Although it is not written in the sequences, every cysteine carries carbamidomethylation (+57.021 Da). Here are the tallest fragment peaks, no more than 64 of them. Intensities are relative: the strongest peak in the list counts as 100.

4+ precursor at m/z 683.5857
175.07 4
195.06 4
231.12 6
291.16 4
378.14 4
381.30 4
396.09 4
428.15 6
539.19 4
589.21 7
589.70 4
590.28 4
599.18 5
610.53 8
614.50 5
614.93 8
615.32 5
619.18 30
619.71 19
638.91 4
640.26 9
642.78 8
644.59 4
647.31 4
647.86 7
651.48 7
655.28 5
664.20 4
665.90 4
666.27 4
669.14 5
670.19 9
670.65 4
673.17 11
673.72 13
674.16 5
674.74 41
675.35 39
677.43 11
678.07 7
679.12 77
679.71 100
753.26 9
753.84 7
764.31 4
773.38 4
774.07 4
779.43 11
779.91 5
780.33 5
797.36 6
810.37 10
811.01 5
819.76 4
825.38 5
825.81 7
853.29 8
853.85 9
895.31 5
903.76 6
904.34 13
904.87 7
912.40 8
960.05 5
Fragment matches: 231.12 a(2); 291.16 y(3); 378.14 b(3)-H2O; 396.09 b(3); 428.15 y(4); 673.72 y(12)²⁺; 753.26 y(13)²⁺; 810.37 y(14)²⁺; 853.85 y(15)²⁺; 904.34 y(16)²⁺; 912.40 y(8)
Best match: EEHSSKVQTSLCPAHQDKLQHGSK (99%)
Modifications: only the fixed ones
Formula: C113H183N37O40S
Precursor error: -0.2 ppm
Share of listed intensity explained: 13%
Bonds covered: 9 of 23
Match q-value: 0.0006
Protein: Semenogelin-1 (SEMG1, P04279)
Location: 228-251
Residues the ladder does not order: E1-H3, S4-Q8, P13-Q16, D17-Q20, G22-K24

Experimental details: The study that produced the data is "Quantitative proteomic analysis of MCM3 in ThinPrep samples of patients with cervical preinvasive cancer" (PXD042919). The sample was taken from Homo sapiens. Sample conditions: material: cervical cytology cells (ThinPrep liquid-based sample); method: Orbitrap Fusion Lumos, DDA. The proteins were cleaved with trypsin. Expect fragment mass errors of up to 0.5 m/z.